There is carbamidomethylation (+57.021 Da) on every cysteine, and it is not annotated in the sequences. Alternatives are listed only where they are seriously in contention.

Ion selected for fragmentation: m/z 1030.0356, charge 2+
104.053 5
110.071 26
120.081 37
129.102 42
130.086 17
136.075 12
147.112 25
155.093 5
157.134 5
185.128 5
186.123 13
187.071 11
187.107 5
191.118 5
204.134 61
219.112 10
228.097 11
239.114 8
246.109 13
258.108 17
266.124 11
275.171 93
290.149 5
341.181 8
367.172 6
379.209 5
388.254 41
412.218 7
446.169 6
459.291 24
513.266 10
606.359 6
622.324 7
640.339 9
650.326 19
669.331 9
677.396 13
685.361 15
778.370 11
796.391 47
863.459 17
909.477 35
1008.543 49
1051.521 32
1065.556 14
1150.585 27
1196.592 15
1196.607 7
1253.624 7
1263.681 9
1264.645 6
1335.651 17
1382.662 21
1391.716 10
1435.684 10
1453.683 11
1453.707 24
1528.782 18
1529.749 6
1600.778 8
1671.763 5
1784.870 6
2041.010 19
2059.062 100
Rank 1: SGTLATHQIVGMGEAFAIAGK
How sure: 99%
Modified residues: none
Calculated monoisotopic mass: 2058.0568 Da
Error: -0.1 ppm
Explained intensity: 85%
Backbone bonds with an ion: 15 of 20
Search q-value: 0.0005
Labelled peaks: 147.112 (y1) | 204.134 (y2) | 275.171 (y3) | 388.254 (y4) | 459.291 (y5) | 606.359 (y6) | 677.396 (y7) | 863.459 (y9) | 1051.521 (y11) | 1150.585 (y12) | 1263.681 (y13) | 1528.782 (y15) | 246.109 (b3) | 796.391 (b8) | 909.477 (b9) | 1008.543 (b10) | 1065.556 (b11) | 1196.607 (b12) | 1253.624 (b13) | 1382.662 (b14) | 1453.707 (b15) | 1600.778 (b16) | 129.102 (y1-H2O) | 130.086 (y1-NH3) | 186.123 (y2-H2O) | 187.107 (y2-NH3) | 228.097 (b3-H2O) | 341.181 (b4-H2O) | 412.218 (b5-H2O) | 513.266 (b6-H2O) | 650.326 (b7-H2O) | 1435.684 (b15-H2O) | 2059.062 (precursor) | 157.134 (internal LA-CO) | 185.128 (internal LA) | 187.071 (internal GE) | 191.118 (internal AF-CO) | 219.112 (internal AF) | 239.114 (internal TH) | 258.108 (internal GEA) | 266.124 (internal HQ) | 290.149 (internal AFA) | 367.172 (internal THQ) | 379.209 (internal HQI) | 104.053 (imm M) | 110.071 (imm H) | 120.081 (imm F)

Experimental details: The proteins were cleaved with trypsin. Data were collected on Q Exactive. Charge deconvolution was applied to those fragments whose charge was readable.